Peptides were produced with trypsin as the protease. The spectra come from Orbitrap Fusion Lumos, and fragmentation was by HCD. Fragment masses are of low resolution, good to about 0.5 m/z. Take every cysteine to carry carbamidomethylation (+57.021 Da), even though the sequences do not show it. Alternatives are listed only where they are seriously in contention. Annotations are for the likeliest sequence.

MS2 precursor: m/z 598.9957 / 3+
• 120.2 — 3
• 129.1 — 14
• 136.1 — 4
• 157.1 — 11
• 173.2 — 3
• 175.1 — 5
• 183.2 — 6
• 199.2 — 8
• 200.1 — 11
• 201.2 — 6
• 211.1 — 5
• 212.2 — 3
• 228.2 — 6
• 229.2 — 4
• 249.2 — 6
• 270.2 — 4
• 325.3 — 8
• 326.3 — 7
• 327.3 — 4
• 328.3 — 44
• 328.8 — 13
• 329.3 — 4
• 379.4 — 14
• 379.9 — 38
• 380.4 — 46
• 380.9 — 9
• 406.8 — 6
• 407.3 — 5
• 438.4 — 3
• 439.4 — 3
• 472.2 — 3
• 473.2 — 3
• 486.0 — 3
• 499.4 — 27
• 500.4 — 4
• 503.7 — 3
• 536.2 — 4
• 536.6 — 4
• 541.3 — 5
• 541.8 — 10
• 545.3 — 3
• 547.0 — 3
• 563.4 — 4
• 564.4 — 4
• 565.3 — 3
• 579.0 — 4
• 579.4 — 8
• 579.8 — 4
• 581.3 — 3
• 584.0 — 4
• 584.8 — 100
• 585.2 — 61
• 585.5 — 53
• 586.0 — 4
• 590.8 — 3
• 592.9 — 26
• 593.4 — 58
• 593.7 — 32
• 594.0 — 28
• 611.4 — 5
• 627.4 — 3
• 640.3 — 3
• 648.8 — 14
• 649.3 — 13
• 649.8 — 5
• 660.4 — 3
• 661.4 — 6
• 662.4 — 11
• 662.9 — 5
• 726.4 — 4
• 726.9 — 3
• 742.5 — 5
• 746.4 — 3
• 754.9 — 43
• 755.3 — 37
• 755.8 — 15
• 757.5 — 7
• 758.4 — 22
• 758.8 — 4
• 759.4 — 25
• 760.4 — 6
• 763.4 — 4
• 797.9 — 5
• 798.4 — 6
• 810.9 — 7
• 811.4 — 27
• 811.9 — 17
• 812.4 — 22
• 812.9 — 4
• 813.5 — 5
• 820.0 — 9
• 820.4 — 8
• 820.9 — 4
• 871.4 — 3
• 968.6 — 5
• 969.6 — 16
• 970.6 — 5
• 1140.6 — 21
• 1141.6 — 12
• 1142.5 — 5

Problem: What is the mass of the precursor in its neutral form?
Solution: Mass (neutral) 1793.965 Da, computed as (m/z − 1.00728) × 3.

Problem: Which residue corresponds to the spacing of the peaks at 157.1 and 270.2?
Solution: The residue matching the gap of 113.1 is leucine or isoleucine (L/I), residue mass 113.1.

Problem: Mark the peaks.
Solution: 175.1 [y1]; 499.4 [y5]; 328.3 [y6++]; 592.9 [y11++]; 763.4 [y14++]; 820.0 [y15++]; 157.1 [b1]; 270.2 [b2]; 611.4 [b5]; 1140.6 [b10]; 648.8 [b11++]; 129.1 [a1]; 136.1 [imm Y]; 500.4 [y5 iso1]; 1141.6 [b10 iso1]

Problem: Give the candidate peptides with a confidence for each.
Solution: [+43.0058]-LLGQRPGPYDRPIGGR
Certainty: 0.85

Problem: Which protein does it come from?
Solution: Heterogeneous nuclear ribonucleoprotein H3 (HNRNPH3, P31942), residues 106 to 121.

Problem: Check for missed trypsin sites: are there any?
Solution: Missed cleavages: none.

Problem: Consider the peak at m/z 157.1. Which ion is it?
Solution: For m/z 157.1, the assignment is b1: the first residue (L), charge 1+.

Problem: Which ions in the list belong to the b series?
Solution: b1, b2, b5, b10 and b11.